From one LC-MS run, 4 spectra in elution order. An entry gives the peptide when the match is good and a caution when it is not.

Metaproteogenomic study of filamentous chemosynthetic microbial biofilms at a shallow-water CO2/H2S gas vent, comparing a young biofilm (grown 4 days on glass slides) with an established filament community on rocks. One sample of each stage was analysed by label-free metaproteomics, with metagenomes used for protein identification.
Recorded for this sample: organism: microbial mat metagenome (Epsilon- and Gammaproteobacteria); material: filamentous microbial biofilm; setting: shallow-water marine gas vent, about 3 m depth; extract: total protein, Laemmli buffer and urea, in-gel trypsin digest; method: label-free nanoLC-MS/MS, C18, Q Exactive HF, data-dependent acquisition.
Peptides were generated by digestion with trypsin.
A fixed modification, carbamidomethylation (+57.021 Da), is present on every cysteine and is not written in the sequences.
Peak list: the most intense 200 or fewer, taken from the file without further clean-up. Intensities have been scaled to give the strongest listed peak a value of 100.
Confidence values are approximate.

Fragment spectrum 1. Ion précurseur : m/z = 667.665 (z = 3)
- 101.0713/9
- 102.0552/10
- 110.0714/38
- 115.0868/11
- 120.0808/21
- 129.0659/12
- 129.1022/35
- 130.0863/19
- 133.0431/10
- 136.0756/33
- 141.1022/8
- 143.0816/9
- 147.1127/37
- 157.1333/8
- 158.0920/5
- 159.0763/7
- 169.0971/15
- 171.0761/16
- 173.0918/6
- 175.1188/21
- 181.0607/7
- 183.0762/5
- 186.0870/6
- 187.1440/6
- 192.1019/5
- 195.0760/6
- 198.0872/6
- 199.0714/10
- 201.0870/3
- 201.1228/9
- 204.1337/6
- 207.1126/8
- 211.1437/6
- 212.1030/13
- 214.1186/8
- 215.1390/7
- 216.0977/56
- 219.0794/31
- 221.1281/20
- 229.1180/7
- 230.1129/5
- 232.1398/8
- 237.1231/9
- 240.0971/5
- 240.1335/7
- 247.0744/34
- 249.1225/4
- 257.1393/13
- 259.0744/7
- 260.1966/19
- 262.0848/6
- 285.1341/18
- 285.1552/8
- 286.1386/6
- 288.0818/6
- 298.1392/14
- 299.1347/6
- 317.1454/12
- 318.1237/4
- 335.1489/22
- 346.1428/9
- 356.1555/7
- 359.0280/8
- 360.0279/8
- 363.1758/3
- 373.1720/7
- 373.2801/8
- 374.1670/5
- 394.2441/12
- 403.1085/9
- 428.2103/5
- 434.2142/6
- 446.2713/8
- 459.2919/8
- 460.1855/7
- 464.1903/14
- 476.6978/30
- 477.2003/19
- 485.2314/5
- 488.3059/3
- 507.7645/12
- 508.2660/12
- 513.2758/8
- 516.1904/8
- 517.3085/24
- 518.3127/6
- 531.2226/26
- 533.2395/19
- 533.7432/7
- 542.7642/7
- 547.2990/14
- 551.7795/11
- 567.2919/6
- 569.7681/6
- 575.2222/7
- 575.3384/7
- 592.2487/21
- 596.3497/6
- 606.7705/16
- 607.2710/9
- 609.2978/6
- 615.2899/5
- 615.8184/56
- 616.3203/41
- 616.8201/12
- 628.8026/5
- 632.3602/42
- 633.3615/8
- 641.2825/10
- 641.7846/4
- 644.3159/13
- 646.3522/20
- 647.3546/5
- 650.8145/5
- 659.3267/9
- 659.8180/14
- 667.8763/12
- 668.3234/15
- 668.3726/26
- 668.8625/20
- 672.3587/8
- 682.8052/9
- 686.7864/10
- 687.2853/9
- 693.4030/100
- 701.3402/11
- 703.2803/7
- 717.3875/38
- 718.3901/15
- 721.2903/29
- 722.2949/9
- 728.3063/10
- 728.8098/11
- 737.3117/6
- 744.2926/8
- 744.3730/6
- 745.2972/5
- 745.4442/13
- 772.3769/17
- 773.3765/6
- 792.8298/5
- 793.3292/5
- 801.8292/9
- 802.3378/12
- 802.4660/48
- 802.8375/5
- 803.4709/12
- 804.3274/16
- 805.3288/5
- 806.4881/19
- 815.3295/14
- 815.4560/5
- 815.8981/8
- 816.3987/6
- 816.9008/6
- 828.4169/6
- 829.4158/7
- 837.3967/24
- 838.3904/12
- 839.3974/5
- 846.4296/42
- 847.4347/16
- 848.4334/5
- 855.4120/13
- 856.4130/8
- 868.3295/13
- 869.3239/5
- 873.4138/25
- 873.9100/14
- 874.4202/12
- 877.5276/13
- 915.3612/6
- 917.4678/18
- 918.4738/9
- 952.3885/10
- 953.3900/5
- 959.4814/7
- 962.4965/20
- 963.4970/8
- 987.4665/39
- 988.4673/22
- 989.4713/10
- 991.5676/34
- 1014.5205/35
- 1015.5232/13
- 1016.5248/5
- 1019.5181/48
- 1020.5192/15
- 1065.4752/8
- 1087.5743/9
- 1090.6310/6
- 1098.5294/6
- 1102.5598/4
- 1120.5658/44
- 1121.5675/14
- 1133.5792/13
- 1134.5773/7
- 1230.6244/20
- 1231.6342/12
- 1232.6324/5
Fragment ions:
y1 +R 175.1188
y4 +GTI 446.2713
y5 +A 517.3085
y6 +E 646.3522
y7 +A 717.3875
y8 +E 846.4296
y9 +A 917.4678
y10 +P 1014.5205
y10(2+) 507.7645
b4 513.2758
b4(2+) 257.1393
b5 +M 644.3159
b6 +G 701.3402
b7 +A 772.3769
b9 +TN 987.4665
b10(2+) +P 542.7642
y1-NH3 158.0920
y8-H2O 828.4169
b8-H2O 855.4120
b8-H2O(2+) 428.2103
b9-H2O(2+) 485.2314
b11-NH3(2+) 569.7681
a5 616.3203
imm(E) 102.0552
y10(2+) 13C 508.2660
y5 13C 518.3127
y6 13C 647.3546
y7 13C 718.3901
b7 13C 773.3765
y8 13C 847.4347
y8 13C2 848.4334
b8-H2O 13C 856.4130
y9 13C 918.4738
b9 13C 988.4673
b9 13C2 989.4713
y10 13C 1015.5232
y10 13C2 1016.5248
First choice: NRD(me)LMGATNPAEAEAGTIR [tentative]; else NR(me)DLMGATNPAEAEAGTIR [speculative]
Too few site-determining ions to place the modification firmly.

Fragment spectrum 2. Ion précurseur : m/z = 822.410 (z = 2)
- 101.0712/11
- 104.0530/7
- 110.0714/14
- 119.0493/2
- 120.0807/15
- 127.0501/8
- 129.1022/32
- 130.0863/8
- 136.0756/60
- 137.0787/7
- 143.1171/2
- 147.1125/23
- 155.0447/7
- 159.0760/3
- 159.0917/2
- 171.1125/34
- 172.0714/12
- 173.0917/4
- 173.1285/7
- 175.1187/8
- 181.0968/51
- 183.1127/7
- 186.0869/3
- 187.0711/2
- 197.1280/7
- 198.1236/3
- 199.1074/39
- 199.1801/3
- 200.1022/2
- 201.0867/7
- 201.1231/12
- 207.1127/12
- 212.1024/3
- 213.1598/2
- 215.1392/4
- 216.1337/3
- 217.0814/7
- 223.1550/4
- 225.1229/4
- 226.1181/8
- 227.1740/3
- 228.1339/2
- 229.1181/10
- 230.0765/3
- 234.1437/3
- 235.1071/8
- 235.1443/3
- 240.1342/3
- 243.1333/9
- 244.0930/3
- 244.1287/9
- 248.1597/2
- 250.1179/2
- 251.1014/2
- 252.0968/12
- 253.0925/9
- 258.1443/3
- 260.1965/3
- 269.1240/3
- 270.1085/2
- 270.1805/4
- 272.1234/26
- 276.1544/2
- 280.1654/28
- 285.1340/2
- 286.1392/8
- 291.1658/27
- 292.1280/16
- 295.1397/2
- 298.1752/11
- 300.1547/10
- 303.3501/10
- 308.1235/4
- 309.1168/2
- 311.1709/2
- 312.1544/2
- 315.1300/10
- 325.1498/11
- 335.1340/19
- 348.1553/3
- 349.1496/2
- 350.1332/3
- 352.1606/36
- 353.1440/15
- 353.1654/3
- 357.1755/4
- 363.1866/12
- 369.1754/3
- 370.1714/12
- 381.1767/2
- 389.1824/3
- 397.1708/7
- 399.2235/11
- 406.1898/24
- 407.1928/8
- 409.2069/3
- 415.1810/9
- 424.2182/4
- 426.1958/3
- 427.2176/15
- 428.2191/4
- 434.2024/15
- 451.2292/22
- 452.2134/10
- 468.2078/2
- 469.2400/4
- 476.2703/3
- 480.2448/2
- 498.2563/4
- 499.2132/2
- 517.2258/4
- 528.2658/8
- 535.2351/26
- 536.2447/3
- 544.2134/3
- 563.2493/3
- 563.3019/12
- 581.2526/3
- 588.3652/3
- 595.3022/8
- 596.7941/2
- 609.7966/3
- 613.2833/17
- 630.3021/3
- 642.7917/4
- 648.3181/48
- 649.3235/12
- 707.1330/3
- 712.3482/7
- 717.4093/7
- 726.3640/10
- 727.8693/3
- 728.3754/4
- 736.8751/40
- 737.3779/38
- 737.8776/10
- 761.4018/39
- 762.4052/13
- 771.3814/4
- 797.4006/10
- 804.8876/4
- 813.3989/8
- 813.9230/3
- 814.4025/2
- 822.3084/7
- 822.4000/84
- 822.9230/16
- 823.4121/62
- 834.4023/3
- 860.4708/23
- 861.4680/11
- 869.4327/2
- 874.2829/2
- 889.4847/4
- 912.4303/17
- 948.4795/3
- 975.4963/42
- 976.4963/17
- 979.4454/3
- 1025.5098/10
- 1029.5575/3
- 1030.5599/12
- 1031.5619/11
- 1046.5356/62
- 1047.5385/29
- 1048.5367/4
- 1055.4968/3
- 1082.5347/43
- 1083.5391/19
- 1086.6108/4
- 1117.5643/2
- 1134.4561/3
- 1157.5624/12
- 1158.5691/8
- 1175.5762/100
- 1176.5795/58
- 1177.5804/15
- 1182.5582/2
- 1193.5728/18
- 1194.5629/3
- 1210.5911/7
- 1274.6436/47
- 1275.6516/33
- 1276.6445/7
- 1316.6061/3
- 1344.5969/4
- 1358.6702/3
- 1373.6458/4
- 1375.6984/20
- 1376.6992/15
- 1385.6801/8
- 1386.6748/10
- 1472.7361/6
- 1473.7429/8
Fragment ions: -
First choice: unassigned

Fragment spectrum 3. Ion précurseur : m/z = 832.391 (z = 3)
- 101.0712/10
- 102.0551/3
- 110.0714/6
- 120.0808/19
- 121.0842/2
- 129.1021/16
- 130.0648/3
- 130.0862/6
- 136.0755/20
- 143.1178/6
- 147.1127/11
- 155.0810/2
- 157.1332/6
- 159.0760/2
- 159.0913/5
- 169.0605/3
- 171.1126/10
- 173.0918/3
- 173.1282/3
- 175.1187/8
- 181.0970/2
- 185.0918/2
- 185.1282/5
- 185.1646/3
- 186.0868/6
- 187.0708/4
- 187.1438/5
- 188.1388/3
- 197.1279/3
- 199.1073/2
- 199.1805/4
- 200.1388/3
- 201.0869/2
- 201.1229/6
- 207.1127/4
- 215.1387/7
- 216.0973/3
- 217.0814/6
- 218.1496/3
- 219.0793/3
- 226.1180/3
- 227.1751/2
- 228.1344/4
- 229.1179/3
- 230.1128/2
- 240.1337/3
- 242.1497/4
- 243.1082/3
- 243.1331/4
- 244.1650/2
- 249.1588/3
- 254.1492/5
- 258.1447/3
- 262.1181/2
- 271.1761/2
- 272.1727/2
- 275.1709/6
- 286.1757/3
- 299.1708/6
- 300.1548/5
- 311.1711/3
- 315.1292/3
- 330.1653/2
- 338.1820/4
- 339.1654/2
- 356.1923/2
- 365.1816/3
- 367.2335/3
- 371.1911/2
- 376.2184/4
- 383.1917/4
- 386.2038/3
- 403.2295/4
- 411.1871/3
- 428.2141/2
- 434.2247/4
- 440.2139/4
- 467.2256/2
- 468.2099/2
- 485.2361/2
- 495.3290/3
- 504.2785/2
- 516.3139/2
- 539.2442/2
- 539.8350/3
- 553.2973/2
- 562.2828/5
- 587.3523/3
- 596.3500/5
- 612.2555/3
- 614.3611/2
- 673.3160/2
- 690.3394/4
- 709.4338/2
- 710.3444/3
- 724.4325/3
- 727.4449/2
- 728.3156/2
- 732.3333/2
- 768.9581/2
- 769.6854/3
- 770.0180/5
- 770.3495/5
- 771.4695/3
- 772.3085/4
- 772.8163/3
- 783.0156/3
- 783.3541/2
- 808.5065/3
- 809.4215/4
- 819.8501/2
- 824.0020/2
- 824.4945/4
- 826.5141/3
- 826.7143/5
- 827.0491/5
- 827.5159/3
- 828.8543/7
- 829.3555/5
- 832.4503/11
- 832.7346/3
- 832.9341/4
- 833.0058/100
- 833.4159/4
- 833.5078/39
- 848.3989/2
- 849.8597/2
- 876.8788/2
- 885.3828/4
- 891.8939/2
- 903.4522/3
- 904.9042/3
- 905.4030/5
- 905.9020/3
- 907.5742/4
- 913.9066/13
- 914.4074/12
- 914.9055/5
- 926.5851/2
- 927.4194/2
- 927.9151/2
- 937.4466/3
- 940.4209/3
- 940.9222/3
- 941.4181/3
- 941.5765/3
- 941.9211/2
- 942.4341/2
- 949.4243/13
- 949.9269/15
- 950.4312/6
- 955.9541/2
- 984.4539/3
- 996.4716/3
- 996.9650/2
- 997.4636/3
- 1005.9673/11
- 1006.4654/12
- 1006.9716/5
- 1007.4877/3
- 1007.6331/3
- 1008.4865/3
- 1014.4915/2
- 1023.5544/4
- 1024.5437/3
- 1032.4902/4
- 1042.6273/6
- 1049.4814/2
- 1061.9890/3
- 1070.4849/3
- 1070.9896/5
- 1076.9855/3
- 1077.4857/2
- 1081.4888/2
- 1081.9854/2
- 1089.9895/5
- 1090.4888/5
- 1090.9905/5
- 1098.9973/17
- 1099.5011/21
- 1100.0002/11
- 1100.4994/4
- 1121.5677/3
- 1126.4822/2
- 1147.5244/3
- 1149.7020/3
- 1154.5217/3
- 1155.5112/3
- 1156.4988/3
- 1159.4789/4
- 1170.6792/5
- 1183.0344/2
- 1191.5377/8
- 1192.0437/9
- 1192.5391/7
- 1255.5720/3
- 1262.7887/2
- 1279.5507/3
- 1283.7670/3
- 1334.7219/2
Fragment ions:
y1 +K 147.1127
y2 +Q 275.1709
y3 +T 376.2184
y5 +GE 562.2828
y6 +Q 690.3394
y8 +NV 903.4522
y9 +E 1032.4902
y10 +D 1147.5244
y14(2+) 772.3085
y15(2+) +L 828.8543
y17(2+) +GI 913.9066
y18(2+) +A 949.4243
y19(2+) +L 1005.9673
y20(2+) +E 1070.4849
y21(2+) +G 1098.9973
y23(2+) +GQ 1191.5377
b2 +LG 171.1126
b3 +Q 299.1708
b4 +G 356.1923
b5 +E 485.2361
y1-H2O 129.1021
y1-NH3 130.0862
y2-NH3 258.1447
y6-NH3 673.3160
y7-H2O(2+) 386.2038
y9-H2O 1014.4915
y15-H2O(2+) 819.8501
y16-NH3(2+) 876.8788
y17-H2O(2+) 904.9042
y18-H2O(2+) 940.4209
y21-H2O(2+) 1089.9895
y22-NH3(2+) 1154.5217
y23-NH3(2+) 1183.0344
b4-H2O 338.1820
b4-NH3 339.1654
b5-H2O 467.2256
b5-NH3 468.2099
a2 143.1178
a3 271.1761
prec-NH3(3+) 826.7143
int GAT 230.1128
int LAG 242.1497
int GQG 243.1082
int GEL 300.1548
int QGE 315.1292
int GELA 371.1911
int QGEL 428.2141
imm(Q) 101.0712
imm(E) 102.0551
y14(2+) 13C 772.8163
prec-NH3(3+) 13C 827.0491
y15(2+) 13C 829.3555
y17-H2O(2+) 13C 905.4030
y17-H2O(2+) 13C2 905.9020
y17(2+) 13C 914.4074
y17(2+) 13C2 914.9055
y18-H2O(2+) 13C 940.9222
y18-H2O(2+) 13C2 941.4181
y18-H2O(2+) 13C3 941.9211
y18(2+) 13C 949.9269
y18(2+) 13C2 950.4312
y19(2+) 13C 1006.4654
y19(2+) 13C2 1006.9716
y20(2+) 13C 1070.9896
y21-H2O(2+) 13C 1090.4888
y21-H2O(2+) 13C2 1090.9905
y21(2+) 13C 1099.5011
y21(2+) 13C2 1100.0002
y21(2+) 13C3 1100.4994
y23(2+) 13C 1192.0437
y23(2+) 13C2 1192.5391
First choice: LGQGELAGILGATEDENVQGETQK + a calcium ion in place of two protons (+37.947 Da) (site open) [good]

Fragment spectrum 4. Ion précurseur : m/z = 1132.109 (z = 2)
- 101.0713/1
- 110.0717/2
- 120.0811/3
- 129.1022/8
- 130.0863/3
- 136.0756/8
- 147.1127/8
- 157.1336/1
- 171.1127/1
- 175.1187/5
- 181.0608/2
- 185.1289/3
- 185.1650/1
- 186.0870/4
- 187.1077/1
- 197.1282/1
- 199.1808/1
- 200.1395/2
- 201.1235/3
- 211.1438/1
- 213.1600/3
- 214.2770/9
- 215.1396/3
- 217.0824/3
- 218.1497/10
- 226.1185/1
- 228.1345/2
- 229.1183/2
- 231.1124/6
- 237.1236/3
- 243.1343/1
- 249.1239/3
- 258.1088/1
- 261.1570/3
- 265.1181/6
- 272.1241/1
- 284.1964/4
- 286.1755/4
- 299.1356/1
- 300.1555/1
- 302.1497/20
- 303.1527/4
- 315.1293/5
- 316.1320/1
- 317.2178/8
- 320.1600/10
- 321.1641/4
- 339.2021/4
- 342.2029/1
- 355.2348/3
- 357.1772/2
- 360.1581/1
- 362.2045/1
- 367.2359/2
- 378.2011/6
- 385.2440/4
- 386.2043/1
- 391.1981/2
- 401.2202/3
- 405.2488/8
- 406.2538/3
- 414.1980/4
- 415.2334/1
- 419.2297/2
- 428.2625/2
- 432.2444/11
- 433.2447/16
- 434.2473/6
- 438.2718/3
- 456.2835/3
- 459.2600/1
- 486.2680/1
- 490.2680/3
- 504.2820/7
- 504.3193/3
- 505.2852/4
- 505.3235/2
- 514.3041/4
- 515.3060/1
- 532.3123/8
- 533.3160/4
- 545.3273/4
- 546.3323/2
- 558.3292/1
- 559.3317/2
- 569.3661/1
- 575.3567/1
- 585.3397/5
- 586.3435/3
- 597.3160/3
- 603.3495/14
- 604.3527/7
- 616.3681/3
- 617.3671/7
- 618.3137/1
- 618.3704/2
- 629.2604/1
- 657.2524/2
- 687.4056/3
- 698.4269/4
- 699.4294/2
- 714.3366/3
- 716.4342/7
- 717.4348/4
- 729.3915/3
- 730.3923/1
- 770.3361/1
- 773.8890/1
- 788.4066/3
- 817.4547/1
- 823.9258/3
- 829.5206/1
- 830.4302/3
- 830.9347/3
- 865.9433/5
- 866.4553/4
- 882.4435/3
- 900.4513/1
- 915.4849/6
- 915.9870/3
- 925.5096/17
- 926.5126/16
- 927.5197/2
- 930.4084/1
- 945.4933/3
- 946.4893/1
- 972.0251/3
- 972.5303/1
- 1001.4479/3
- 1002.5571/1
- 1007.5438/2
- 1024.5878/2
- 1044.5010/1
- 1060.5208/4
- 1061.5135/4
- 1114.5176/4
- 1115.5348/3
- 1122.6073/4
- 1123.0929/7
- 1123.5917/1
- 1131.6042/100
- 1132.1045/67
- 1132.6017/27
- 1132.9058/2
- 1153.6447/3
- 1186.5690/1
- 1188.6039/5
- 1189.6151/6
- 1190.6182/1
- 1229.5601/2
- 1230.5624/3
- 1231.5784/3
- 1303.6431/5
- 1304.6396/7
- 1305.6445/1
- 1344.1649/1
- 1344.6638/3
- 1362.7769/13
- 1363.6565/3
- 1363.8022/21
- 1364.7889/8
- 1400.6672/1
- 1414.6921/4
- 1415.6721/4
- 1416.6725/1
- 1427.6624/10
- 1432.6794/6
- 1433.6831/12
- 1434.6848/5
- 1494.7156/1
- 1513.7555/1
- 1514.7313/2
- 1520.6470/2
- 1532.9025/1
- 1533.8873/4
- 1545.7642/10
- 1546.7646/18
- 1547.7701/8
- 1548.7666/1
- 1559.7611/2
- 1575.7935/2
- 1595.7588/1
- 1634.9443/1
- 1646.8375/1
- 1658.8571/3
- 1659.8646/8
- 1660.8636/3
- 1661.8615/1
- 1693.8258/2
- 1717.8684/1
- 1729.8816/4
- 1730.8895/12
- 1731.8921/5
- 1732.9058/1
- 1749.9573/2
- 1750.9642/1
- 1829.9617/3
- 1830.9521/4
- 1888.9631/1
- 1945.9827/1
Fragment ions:
y1 +K 147.1127
y2 +A 218.1497
y3 +V 317.2178
y4 +D 432.2444
y5 +I 545.3273
y6 +A 616.3681
y7 +A 687.4056
y9 +EE 945.4933
y10 +D 1060.5208
y11 +K 1188.6039
y12 +D 1303.6431
y13 +E 1432.6794
y14 +I 1545.7642
y15 +I 1658.8571
y16 +A 1729.8816
b2 +FT 249.1239
b3 +A 320.1600
b4 +L 433.2447
b5 +V 532.3123
b6 +A 603.3495
b7 +I 716.4342
b8 +I 829.5206
b17 1829.9617
b17(2+) 915.4849
y1-H2O 129.1022
y1-NH3 130.0863
y2-H2O 200.1395
y2-NH3 201.1235
y13-NH3 1415.6721
b2-H2O 231.1124
b3-H2O 302.1497
b4-H2O 415.2334
b5-H2O 514.3041
b6-H2O 585.3397
b7-H2O 698.4269
a4 405.2488
a5 504.3193
a6 575.3567
int EAA 272.1241
int ALV 284.1964
int TAL 286.1755
int AID 300.1555
int ALVA 355.2348
int TALV 385.2440
imm(F) 120.0811
b3-H2O 13C 303.1527
b3 13C 321.1641
a4 13C 406.2538
b4 13C 434.2473
a5 13C 505.3235
b5-H2O 13C 515.3060
b5 13C 533.3160
y5 13C 546.3323
b6-H2O 13C 586.3435
b6 13C 604.3527
y6 13C 617.3671
y6 13C2 618.3704
b7-H2O 13C 699.4294
b7 13C 717.4348
b17(2+) 13C 915.9870
y9 13C 946.4893
y11 13C 1189.6151
y11 13C2 1190.6182
y12 13C 1304.6396
y12 13C2 1305.6445
y13-NH3 13C 1416.6725
y13 13C 1433.6831
y13 13C2 1434.6848
y14 13C 1546.7646
y14 13C2 1547.7701
y14 13C3 1548.7666
y15 13C 1659.8646
y15 13C2 1660.8636
y15 13C3 1661.8615
y16 13C 1730.8895
y16 13C2 1731.8921
y16 13C3 1732.9058
b17 13C 1830.9521
First choice: FTALVAIIEDKDEEAAIDVAK at M+2 [good]